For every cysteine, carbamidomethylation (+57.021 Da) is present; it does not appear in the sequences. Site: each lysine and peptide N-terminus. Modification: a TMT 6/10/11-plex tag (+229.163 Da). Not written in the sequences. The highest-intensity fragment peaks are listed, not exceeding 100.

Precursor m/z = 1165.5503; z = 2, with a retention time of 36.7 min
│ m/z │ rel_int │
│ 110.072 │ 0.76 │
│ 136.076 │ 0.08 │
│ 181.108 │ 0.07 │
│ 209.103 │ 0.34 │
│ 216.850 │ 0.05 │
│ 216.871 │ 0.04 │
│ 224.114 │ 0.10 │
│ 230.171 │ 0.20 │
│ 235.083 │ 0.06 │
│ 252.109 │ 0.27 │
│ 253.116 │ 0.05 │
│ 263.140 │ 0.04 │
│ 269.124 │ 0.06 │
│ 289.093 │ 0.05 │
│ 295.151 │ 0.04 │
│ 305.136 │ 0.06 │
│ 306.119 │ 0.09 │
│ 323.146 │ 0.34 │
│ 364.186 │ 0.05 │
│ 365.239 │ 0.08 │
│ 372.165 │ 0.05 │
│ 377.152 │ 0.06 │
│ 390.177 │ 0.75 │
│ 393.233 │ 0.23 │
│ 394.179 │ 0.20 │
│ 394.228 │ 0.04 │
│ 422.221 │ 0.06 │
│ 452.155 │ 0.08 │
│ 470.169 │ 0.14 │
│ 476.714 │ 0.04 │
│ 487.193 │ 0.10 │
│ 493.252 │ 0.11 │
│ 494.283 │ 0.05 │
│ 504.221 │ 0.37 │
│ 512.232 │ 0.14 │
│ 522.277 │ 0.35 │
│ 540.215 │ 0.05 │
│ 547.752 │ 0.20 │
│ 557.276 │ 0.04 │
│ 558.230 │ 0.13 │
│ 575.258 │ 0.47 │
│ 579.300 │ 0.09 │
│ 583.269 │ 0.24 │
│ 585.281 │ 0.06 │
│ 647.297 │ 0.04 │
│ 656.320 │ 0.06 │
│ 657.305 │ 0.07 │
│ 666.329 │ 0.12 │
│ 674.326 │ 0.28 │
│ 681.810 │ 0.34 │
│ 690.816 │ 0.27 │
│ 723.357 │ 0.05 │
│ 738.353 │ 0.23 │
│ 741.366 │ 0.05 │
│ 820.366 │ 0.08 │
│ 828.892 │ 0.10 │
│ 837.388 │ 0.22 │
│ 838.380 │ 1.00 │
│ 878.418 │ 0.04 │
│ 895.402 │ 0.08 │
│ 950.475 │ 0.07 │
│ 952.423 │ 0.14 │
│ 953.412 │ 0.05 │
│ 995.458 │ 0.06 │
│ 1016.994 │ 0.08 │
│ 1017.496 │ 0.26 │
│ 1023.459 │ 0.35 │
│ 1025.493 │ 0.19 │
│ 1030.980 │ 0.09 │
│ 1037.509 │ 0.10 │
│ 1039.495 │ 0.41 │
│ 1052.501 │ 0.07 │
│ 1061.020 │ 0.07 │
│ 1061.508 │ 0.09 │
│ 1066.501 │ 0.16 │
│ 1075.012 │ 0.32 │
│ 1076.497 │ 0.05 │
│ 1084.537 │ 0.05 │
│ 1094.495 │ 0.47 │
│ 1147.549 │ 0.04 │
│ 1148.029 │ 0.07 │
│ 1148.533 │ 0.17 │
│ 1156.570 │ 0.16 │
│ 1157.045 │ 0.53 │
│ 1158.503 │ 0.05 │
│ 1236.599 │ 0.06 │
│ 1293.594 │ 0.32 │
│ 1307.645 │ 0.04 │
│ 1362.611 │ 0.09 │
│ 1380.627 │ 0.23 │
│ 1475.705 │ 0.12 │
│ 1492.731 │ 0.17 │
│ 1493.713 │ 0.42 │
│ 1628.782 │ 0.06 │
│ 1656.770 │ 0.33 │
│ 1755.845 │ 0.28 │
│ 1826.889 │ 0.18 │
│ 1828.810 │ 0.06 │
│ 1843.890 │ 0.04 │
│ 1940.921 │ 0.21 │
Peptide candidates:
1. YEGSGDGGAAAQSLYVANHAY - 99%
Theoretical neutral mass: 2329.0814 Da
Explained intensity: 76%
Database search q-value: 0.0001
From protein: Fructose-bisphosphate aldolase C (Aldoc, P09117)
Residues: 343-363
Taxon: Rattus norvegicus
Neutral mass: 2329.086 Da
Peak identities: {"110.072": "H immonium", "136.076": "Y immonium", "181.108": "int(HA-CO)", "209.103": "int(HA)", "224.114": "int(NH-CO)", "230.171": "tag ion", "252.109": "int(NH)", "253.116": "y2", "263.140": "int(YV)", "323.146": "int(ANH)", "364.186": "int(SLY)", "365.239": "a1", "372.165": "y3-H2O", "390.177": "y3", "393.233": "b1", "487.193": "y4-NH3", "494.283": "a2", "504.221": "y4", "522.277": "b2", "558.230": "y5-NH3", "575.258": "y5", "579.300": "b3", "657.305": "y6-NH3", "666.329": "b4", "674.326": "y6", "723.357": "b5", "738.353": "y15-NH3 2+", "820.366": "b6-H2O", "837.388": "y7", "838.380": "b6", "895.402": "b7", "950.475": "y8", "952.423": "b8", "995.458": "a9", "1023.459": "b9", "1030.980": "b19-NH3 2+", "1037.509": "y9", "1039.495": "b19 2+", "1066.501": "b20-NH3 2+", "1075.012": "b20 2+", "1076.497": "b10-H2O", "1094.495": "b10", "1147.549": "y10-H2O", "1148.533": "y10-NH3", "1157.045": "precursor-NH3 2+", "1236.599": "y11", "1293.594": "b12", "1307.645": "y12", "1362.611": "b13-H2O", "1380.627": "b13", "1475.705": "b14-H2O", "1492.731": "y15", "1493.713": "b14", "1628.782": "a15", "1656.770": "b15", "1755.845": "b16", "1826.889": "b17", "1940.921": "b18"}

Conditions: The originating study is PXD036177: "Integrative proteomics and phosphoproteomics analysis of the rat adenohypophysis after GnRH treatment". The sample was sourced from Rattus norvegicus. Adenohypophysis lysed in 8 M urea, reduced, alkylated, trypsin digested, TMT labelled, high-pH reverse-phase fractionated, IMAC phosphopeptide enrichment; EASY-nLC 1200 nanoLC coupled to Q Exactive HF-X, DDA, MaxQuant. Sample details: material: adenohypophysis; multiplexed conditions: negative control and GnRH (gonadorelin) treated. Proteins were digested with trypsin. For these spectra the fragmentation method was HCD.